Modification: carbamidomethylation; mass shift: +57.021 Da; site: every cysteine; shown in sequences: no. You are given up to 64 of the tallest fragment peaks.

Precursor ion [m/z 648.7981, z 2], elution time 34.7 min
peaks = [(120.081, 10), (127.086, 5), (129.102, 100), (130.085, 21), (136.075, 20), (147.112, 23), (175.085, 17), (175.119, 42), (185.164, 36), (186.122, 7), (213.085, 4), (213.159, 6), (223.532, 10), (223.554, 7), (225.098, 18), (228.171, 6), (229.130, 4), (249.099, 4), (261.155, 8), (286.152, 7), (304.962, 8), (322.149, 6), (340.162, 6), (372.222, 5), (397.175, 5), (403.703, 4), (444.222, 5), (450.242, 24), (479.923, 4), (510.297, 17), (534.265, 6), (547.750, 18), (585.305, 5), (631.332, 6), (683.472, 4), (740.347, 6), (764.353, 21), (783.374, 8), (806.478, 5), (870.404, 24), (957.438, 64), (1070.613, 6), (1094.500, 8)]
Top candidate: TTHSSSTSWFR 99%
Chemical formula: C56H81N17O19
Intensity explained: 30%
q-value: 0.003
Neutral mass: 1295.582 Da
Residues whose order the peaks leave open: S6-F10
Marked peaks: 120.081 imm. F, 175.119 y1, 322.149 b3-H2O, 340.162 b3, 547.750 y9++, 783.374 y6, 870.404 y7, 957.438 y8, 1094.500 y9

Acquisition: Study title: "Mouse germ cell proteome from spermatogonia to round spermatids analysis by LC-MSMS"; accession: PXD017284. Source species: Mus musculus. Proteolysis was carried out with trypsin. Data were collected with HCD fragmentation on Q Exactive HF.